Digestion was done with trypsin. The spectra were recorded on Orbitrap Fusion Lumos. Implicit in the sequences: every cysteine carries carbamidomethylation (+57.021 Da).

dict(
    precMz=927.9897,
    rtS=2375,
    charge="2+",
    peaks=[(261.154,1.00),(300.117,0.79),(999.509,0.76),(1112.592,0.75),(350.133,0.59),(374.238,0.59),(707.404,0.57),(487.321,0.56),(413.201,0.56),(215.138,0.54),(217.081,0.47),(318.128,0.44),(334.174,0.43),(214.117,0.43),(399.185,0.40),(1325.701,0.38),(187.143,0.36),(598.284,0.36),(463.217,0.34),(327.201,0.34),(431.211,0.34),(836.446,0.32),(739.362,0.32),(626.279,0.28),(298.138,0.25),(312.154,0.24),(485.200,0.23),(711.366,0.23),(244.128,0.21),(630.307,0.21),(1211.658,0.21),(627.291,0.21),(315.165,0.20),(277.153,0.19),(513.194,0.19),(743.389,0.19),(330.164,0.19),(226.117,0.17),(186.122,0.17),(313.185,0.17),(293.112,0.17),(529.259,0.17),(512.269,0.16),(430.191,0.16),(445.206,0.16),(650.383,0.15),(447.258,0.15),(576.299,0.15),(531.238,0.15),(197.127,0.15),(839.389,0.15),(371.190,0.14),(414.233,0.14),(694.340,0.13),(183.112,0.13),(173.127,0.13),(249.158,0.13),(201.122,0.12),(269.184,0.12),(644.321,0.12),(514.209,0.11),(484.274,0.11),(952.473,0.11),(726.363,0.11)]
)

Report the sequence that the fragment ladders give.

The precursor at m/z 927.9897, charge 2+, has a neutral mass of 1853.965 Da.

y ions read from the C-terminal end; the starting point is water plus a proton (19.018):
y2 261.154: +242.136 = perhaps E + L/I, or K + N (order unknown)
y3 374.238: +113.084 = L/I
y4 487.321: +113.083 = L/I
y5 650.383: +163.062 = Y
y6 707.404: +57.021 = G
y7 836.446: +129.042 = E
y8 999.509: +163.063 = Y
y9 1112.592: +113.083 = L/I
y10 1211.658: +99.066 = V
y11 1325.701: +114.043 = N
From the final y ion to the whole peptide (MH+): 529.27 = a stretch that the mass alone does not identify

With a proton (1.007) as the starting point, the b ladder from the N-terminus reads:
b2 215.138: +214.131 = perhaps L/I + T (order unknown)
b3 330.164: +115.026 = D
b4 431.211: +101.047 = T
b6 644.321: +213.110 = perhaps G + R, or N + V (order unknown)
b7 743.389: +99.068 = V

Across the two ladders, b 431.211 to the complement of y 1325.701: 99.07 = V

From these steps alone: <gap 214.131>DTVNVLYEGYLL<gap 242.136>. L stands for leucine or isoleucine, which have the same mass.

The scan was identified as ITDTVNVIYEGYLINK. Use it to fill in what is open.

214.131 = IT (calculated 214.132)
242.136 = NK (calculated 242.138)
Peptide mass: 1853.977 Da (calculated).

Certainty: confident
Assigned peaks:
m/z 173.127: int TV-CO
m/z 183.112: int TV-H2O
m/z 186.122: int VN-CO
m/z 187.143: a2
m/z 197.127: b2-H2O
m/z 201.122: int TV
m/z 214.117: int VN
m/z 215.138: b2
m/z 217.081: int TD
m/z 244.128: y2-NH3
m/z 249.158: int IY-CO
m/z 261.154: y2
m/z 277.153: int IY
m/z 293.112: int YE
m/z 300.117: int TDT-H2O
m/z 312.154: b3-H2O
m/z 313.185: int VNV
m/z 315.165: int TVN
m/z 318.128: int TDT
m/z 327.201: int NVI
m/z 330.164: b3
m/z 334.174: int GYL
m/z 350.133: int YEG
m/z 374.238: y3
m/z 413.201: b4-H2O
m/z 414.233: int TVNV
m/z 430.191: int DTVN
m/z 431.211: b4
m/z 447.258: int GYLI
m/z 463.217: int IYEG
m/z 487.321: y4
m/z 512.269: b5-H2O
m/z 513.194: int YEGY
m/z 627.291: b6-NH3
m/z 644.321: b6
m/z 650.383: y5
m/z 707.404: y6
m/z 726.363: b7-NH3
m/z 743.389: b7
m/z 836.446: y7
m/z 999.509: y8
m/z 1112.592: y9
m/z 1211.658: y10
m/z 1325.701: y11